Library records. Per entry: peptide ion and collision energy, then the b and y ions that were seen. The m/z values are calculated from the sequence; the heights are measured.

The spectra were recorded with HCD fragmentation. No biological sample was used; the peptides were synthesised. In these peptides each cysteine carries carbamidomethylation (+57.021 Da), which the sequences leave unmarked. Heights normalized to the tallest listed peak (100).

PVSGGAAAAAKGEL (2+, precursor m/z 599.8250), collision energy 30
• peak 132.102 / 4 y1
• peak 197.128 / 84 b2
• peak 261.145 / 1 y2
• peak 284.160 / 27 b3
• peak 341.182 / 7 b4
• peak 398.203 / 7 b5
• peak 446.261 / 26 y4
• peak 458.248 / 2 y11^2
• peak 469.241 / 14 b6
• peak 469.756 / 4 b12^2
• peak 501.764 / 2 y12^2
• peak 517.298 / 21 y5
• peak 534.278 / 24 b13^2
• peak 540.278 / 13 b7
• peak 551.299 / 1 y13^2
• peak 588.335 / 20 y6
• peak 611.315 / 11 b8
• peak 659.372 / 22 y7
• peak 682.352 / 11 b9
• peak 730.409 / 19 y8
• peak 753.389 / 10 b10
• peak 801.446 / 7 y9
• peak 858.468 / 10 y10
• peak 881.484 / 3 b11
• peak 915.489 / 19 y11
• peak 1002.521 / 100 y12
• peak 1067.548 / 1 b13
• peak 1101.590 / 11 y13

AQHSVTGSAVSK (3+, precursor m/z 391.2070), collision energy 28
• peak 147.113 / 59 y1
• peak 200.103 / 10 b2
• peak 234.145 / 68 y2
• peak 246.145 / 3 y5^2
• peak 312.659 / 11 b6^2
• peak 325.179 / 9 y7^2
• peak 333.213 / 35 y3
• peak 337.162 / 16 b3
• peak 404.250 / 37 y4
• peak 424.194 / 25 b4
• peak 486.759 / 5 y10^2
• peak 491.282 / 36 y5
• peak 523.262 / 20 b5
• peak 548.304 / 100 y6
• peak 624.310 / 6 b6
• peak 649.352 / 49 y7
• peak 835.452 / 9 y9

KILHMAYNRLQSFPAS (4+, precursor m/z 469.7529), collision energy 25
• peak 106.050 / 65 y1
• peak 177.087 / 4 y2
• peak 242.186 / 1 b2
• peak 246.668 / 2 b4^2
• peak 274.140 / 6 y3
• peak 312.189 / 1 b5^2
• peak 347.707 / 4 b6^2
• peak 429.239 / 1 b7^2
• peak 456.924 / 6 b11^3
• peak 485.934 / 64 b12^3
• peak 486.260 / 47 b8^2
• peak 492.329 / 4 b4
• peak 534.957 / 53 b13^3
• peak 564.311 / 1 b9^2
• peak 567.308 / 6 b14^3
• peak 583.303 / 2 y15^3
• peak 590.987 / 4 b15^3
• peak 620.853 / 1 b10^2
• peak 623.370 / 1 b5
• peak 684.882 / 7 b11^2
• peak 694.407 / 1 b6
• peak 728.398 / 71 b12^2
• peak 801.932 / 100 b13^2

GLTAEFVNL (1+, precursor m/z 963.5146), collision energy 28
• peak 171.113 / 4 b2
• peak 246.145 / 46 y2
• peak 272.160 / 25 b3
• peak 343.198 / 22 b4
• peak 345.213 / 14 y3
• peak 472.240 / 70 b5
• peak 492.282 / 19 y4
• peak 619.309 / 100 b6
• peak 621.324 / 5 y5
• peak 718.377 / 77 b7
• peak 793.409 / 4 y7
• peak 832.420 / 14 b8